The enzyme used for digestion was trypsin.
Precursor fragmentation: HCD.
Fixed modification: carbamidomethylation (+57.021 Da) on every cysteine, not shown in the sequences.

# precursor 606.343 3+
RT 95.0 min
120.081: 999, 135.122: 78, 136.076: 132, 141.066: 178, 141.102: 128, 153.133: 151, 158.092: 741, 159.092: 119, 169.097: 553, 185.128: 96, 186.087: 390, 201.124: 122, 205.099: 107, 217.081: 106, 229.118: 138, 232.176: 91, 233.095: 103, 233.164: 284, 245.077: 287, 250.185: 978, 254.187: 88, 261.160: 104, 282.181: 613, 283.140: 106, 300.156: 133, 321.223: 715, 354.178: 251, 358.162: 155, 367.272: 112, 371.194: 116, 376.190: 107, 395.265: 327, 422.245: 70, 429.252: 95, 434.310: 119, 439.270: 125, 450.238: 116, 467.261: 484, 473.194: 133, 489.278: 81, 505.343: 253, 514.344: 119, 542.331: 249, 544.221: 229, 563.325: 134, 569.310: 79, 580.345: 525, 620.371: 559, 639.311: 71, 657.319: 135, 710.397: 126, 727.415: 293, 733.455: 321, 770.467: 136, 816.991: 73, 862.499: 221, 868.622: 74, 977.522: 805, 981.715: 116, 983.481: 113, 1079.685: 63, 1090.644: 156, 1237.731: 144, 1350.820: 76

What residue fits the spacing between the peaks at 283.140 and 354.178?
A residue mass of 71.037, that of alanine (A), matches the observed gap of 71.038.

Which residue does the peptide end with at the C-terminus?
It is lysine (K).

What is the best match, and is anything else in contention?
NAPAIIFIDELDAIAPK[+6.0201]
Confidence: firm, 99%

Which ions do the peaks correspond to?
{"imm. F": 120.081, "y1-H2O": 135.122, "int AP-CO": 141.102, "y1": 153.133, "a2": 158.092, "int AP": 169.097, "int AI": 185.128, "b2": 186.087, "int ID-CO": 201.124, "int DE-CO": 217.081, "int ID": 229.118, "y2-H2O": 232.176, "int IF-CO": 233.164, "int DE": 245.077, "y2": 250.185, "int IF": 261.160, "int PAI": 282.181, "b3": 283.140, "int LDA": 300.156, "y3": 321.223, "b4": 354.178, "int IDE": 358.162, "int DAIA": 371.194, "int FID": 376.190, "int PAII": 395.265, "y4": 434.310, "a5": 439.270, "b5-NH3": 450.238, "b5": 467.261, "int DELD": 473.194, "int IFID": 489.278, "y5": 505.343, "int PAIIF": 542.331, "b6": 580.345, "y6": 620.371, "b7": 727.415, "y7": 733.455, "y8": 862.499, "y9": 977.522}

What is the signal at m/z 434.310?
The ion y4 gives the peak at m/z 434.310; it corresponds to the last 4 residues (IAPK), charge 1+.